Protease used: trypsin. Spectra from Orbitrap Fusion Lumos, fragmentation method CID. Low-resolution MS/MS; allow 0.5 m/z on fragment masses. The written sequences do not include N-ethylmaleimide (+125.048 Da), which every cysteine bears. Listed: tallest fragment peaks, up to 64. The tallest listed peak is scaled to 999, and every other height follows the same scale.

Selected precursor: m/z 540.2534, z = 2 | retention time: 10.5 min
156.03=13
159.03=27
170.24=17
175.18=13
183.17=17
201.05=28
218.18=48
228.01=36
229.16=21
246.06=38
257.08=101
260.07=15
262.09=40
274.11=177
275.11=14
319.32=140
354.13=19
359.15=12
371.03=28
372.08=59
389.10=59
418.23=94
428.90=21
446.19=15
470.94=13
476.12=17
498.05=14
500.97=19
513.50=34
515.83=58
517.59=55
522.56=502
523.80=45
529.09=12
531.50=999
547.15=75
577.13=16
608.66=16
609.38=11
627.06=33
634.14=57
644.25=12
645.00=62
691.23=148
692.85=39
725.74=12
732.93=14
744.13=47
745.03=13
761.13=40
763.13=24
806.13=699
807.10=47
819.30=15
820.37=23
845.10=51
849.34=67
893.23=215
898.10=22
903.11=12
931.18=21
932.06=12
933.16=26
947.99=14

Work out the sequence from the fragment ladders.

The neutral mass of the precursor (m/z 540.2534, 2+) is 1078.492 Da.

With water plus a proton (19.018) as the starting point, the y ladder from the C-terminus reads:
y2 218.18: +199.16 = a mass that would fit A + K/Q
y3 319.32: +101.14 = T
y4 418.23: +98.91 = V
y5 547.15: +128.92 = E
y7 691.23: +144.08 = a mass that would fit G + S
y8 806.13: +114.90 = D
y9 893.23: +87.10 = S
From the end of the y ladder to the whole peptide (MH+): 186.27 = W

Reading the b ions from the N-terminus, with a proton (1.007) as the start:
b(n) 389.10: +388.09 = unidentified residues
b(n) 761.13: +372.03 = perhaps W + W
b(n) 933.16: +172.03 = a mass that would fit A + T, or D + G
Step from the last b ion to MH+ less water: 128.33 = K/Q

Across the two ladders, b 933.16 to the complement of y 218.18: 70.83 = A

The steps fix WSD(144.08 Da)EVTA(K/Q), where a mass stands for residues that they leave open.

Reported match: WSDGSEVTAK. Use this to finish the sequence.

Gap 144.08 -> GS (144.053)
Calculated mass 1078.493 Da; observed 1078.492 Da.

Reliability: very strong
Assignments:
* 201.05 = y2-NH3
* 218.18 = y2
* 246.06 = a2
* 257.08 = b2-NH3
* 274.11 = b2 or y5 2+
* 319.32 = y3
* 371.03 = b3-H2O
* 389.10 = b3
* 418.23 = y4
* 531.50 = precursor-H2O 2+
* 547.15 = y5
* 691.23 = y7
* 761.13 = b7
* 806.13 = y8
* 807.10 = y8 13C
* 893.23 = y9
* 933.16 = b9